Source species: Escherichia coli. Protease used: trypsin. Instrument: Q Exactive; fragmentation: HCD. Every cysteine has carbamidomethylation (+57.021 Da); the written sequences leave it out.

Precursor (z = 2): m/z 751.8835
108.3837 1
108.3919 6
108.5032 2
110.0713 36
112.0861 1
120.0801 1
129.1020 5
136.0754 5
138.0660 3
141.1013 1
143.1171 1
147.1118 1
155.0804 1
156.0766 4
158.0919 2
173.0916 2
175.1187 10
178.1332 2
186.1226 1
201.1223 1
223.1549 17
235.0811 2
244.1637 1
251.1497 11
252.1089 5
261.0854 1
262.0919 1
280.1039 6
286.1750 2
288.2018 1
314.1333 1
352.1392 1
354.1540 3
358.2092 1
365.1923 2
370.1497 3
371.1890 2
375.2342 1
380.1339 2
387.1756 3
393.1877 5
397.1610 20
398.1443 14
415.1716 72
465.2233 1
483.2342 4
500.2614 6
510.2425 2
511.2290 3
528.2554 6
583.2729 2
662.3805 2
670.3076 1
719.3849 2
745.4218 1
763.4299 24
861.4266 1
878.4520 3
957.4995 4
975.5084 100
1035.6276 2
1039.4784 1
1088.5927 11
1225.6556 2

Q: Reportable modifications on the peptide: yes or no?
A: None.

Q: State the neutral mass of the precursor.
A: A neutral mass of 1501.752 Da follows from (m/z − 1.00728) × 2.

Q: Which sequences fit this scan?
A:
#1 YNHIPDTSSLSIR | firm

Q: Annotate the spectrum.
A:
110.0713  immonium H
112.0861  immonium R-NH3
136.0754  immonium Y
158.0919  y1-NH3
175.1187  y1
201.1223  int. SL
223.1549  int. HI-CO
251.1497  int. HI
252.1089  int. NH
261.0854  b2-NH3
288.2018  y2
314.1333  int. PDT
358.2092  y3-NH3
365.1923  int. NHI
375.2342  y3
387.1756  a3
397.1610  b3-H2O
398.1443  b3-NH3
415.1716  b3
500.2614  a4
510.2425  b4-H2O
511.2290  b4-NH3
528.2554  b4
662.3805  y6
745.4218  y7-H2O
763.4299  y7
861.4266  y8-NH3
878.4520  y8
957.4995  y9-H2O
975.5084  y9
1088.5927  y10
1225.6556  y11

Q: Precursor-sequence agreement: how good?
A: Error 0.0 ppm vs. calculated m/z 751.8835.

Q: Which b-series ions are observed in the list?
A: b3 and b4.

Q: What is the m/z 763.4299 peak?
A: m/z 763.4299 is labelled y7, which refers to the last 7 residues (TSSLSIR), charge 1+.

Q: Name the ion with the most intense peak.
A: m/z 975.5084 is assigned as y9, that is, the last 9 residues (PDTSSLSIR), charge 1+.